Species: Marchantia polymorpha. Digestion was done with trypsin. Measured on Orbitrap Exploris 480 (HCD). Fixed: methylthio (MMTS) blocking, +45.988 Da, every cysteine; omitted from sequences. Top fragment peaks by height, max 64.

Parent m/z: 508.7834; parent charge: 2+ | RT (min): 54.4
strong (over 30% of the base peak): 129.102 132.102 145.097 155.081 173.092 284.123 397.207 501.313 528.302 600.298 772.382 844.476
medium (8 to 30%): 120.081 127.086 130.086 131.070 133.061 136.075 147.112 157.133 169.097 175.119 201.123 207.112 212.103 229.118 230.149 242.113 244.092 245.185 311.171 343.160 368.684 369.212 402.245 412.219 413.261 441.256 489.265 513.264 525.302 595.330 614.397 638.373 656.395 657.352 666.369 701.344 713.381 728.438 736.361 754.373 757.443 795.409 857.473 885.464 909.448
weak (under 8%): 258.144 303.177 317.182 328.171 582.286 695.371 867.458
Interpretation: ATSTKPADLL
How sure: 99%
Alternatives: nothing close
Modifications: none | Monoisotopic mass: 1015.5550 Da | Precursor error: -2.7 ppm | Explained intensity: 56% | Cleavages seen: 7 of 9 | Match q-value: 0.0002 | Precursor neutral mass: 1015.552 Da | Peptide ends: one end was not made by the enzyme | Stretches of unproven order: A1-T2, P6-A7
Explained peaks:
132.10 y(1)
145.10 a(2)
155.08 b(2)-H2O
169.10 internal PA
173.09 b(2)
201.12 internal DL-CO
229.12 internal DL
230.15 internal TK
242.11 b(3)-H2O
245.19 y(2)
284.12 internal PAD
317.18 internal STK
343.16 b(4)-H2O
397.21 internal PADL
412.22 internal KPAD
489.27 b(5)
528.30 y(5)
656.40 y(6)
657.35 b(7)
754.37 b(8)-H2O
757.44 y(7)
772.38 b(8)
844.48 y(8)
857.47 a(9)
867.46 b(9)-H2O
885.46 b(9)